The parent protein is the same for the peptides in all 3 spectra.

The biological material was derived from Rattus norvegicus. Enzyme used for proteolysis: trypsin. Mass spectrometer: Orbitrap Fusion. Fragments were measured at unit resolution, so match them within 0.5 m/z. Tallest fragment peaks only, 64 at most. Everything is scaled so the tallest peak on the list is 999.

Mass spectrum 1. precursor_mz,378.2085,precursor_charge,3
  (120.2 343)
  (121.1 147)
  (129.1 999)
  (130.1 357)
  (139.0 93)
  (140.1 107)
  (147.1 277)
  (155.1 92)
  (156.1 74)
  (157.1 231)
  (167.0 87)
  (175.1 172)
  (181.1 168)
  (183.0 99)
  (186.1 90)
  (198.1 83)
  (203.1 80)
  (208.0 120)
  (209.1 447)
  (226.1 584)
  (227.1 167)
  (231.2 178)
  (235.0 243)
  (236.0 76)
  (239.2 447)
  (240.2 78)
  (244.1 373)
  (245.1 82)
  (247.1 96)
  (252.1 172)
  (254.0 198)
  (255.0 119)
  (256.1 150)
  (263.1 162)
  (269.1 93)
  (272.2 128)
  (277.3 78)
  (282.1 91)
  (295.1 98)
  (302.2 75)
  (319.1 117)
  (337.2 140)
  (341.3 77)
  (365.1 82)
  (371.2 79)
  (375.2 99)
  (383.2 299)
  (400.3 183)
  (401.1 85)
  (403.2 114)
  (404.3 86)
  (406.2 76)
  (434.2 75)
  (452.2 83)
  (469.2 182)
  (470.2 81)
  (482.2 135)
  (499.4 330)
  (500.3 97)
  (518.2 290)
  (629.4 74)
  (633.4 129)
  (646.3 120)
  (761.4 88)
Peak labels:
- y1-18, 129.1
- b2-18 or y2-18, 226.1
- imm F, 120.2
- y4, 499.4
- y3-17, 383.2
- y1, 147.1
- y3, 400.3
- b4-18, 469.2
- y5, 646.3
- y4 iso1, 500.3
- y6, 761.4
- y5-17, 629.4
Top hit: ENKDFVRPK (high, 99%)

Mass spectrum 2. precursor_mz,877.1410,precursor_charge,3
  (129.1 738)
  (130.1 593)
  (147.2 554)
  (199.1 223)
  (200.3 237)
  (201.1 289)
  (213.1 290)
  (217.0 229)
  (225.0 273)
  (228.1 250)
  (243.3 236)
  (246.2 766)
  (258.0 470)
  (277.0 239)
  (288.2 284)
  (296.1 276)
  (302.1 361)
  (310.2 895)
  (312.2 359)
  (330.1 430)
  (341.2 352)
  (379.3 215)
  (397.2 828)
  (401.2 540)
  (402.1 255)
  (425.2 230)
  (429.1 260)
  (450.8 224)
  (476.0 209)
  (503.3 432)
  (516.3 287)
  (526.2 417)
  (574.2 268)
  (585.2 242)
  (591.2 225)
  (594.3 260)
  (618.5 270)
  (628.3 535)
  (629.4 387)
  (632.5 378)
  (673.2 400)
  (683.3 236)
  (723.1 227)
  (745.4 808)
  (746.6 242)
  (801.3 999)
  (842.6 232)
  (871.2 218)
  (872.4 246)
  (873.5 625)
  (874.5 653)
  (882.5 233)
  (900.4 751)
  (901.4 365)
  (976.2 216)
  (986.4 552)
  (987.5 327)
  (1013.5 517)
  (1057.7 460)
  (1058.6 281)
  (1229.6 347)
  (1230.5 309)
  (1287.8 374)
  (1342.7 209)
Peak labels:
- b7, 801.3
- b3, 310.2
- b4, 397.2
- y7, 745.4
- y2, 246.2
- b8, 900.4
- y1-18, 129.1
- y8, 873.5
- y1, 147.2
- b7^2+, 401.2
- b9, 1013.5
- y10, 1057.7
- y5, 503.3
- b5-18, 526.2
- b6, 673.2
- y6, 632.5
- y12, 1287.8
- b8 iso1, 901.4
- b11, 1229.6
- b11 iso1, 1230.5
- a5, 516.3
- y10 iso1, 1058.6
- y2-18, 228.1
- y7 iso1, 746.6
- b8-18, 882.5
- b8^2+, 450.8
- b4^2+, 199.1
- precursor-18^3+, 871.2
- b12, 1342.7
Top hit: TAHSFEQVLTDITEAIKLETGVVK (high, 99%)

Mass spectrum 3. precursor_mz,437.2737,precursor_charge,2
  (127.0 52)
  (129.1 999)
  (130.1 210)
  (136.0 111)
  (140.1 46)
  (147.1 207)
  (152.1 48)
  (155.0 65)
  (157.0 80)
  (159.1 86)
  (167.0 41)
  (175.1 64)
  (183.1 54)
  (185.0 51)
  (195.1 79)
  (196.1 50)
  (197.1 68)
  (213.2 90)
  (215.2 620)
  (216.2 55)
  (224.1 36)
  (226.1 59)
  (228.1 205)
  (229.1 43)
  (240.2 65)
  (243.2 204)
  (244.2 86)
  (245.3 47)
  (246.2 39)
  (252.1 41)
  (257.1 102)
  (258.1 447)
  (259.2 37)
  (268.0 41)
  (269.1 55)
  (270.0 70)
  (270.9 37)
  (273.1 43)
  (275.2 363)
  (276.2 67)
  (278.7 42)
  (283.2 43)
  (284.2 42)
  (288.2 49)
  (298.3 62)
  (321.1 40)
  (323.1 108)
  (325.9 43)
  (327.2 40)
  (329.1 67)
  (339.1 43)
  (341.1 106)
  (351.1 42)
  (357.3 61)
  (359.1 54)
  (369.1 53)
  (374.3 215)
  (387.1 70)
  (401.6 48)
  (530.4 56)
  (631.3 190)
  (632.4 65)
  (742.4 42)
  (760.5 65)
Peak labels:
- y1-18, 129.1
- a2, 215.2
- y2, 275.2
- y3, 374.3
- y1, 147.1
- b2, 243.2
- y6, 631.3
- y7, 760.5
- y6 iso1, 632.4
- y5, 530.4
- y7-18, 742.4
Top hit: LETGVVKK (high, 99%)

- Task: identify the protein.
  Neuronal migration protein doublecortin (Dcx, Q9ESI7).

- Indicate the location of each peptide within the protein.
  ENKDFVRPK (172-180), TAHSFEQVLTDITEAIKLETGVVK (203-226), LETGVVKK (220-227).

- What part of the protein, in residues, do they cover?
  Coverage by residue: 34 of 365 (9%).